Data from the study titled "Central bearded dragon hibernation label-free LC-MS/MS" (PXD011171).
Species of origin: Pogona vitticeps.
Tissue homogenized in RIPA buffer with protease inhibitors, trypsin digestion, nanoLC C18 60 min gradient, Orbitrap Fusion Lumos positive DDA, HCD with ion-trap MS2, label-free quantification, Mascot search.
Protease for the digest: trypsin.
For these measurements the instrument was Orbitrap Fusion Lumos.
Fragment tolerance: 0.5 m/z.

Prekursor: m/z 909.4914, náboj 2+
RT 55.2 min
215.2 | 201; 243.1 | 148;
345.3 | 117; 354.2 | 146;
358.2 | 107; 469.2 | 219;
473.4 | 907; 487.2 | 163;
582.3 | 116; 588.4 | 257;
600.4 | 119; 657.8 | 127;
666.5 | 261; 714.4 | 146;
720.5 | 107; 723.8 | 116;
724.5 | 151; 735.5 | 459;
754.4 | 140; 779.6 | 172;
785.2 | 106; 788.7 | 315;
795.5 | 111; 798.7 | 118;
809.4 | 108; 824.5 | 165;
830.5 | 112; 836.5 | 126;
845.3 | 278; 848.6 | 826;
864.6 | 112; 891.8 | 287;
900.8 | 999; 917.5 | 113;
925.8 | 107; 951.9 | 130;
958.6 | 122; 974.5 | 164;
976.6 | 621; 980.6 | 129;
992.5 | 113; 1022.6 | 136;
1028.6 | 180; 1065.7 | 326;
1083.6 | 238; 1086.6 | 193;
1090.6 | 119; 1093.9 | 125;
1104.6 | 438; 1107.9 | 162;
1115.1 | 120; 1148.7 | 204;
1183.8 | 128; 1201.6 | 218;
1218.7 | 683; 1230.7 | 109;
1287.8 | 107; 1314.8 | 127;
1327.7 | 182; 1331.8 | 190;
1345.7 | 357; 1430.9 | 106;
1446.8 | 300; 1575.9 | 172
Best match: ELEDLNQKLFDLRGK
Estimated probability: 0.50
Runners-up: EIEDLNQKIFDLRGK (prob. 0.50)
The sequence fits with Ile and with Leu.
Observed mass: 1816.968 Da
Fragment assignments under the best match: 215.2 (a2), 243.1 (b2), 354.2 (b3-H2O), 469.2 (b4-H2O), 473.4 (y4), 487.2 (b4), 582.3 (b5-H2O), 588.4 (y5), 600.4 (b5), 666.5 (y11^2), 714.4 (b6), 735.5 (y6), 788.7 (y13^2), 824.5 (b7-H2O), 830.5 (y7-H2O), 848.6 (y7), 900.8 (precursor-H2O^2), 958.6 (y8-H2O), 976.6 (y8), 1083.6 (b9), 1086.6 (y9-H2O), 1104.6 (y9), 1201.6 (y10-NH3), 1218.7 (y10), 1230.7 (b10), 1314.8 (y11-NH3), 1327.7 (b11-H2O), 1331.8 (y11), 1345.7 (b11), 1446.8 (y12), 1575.9 (y13)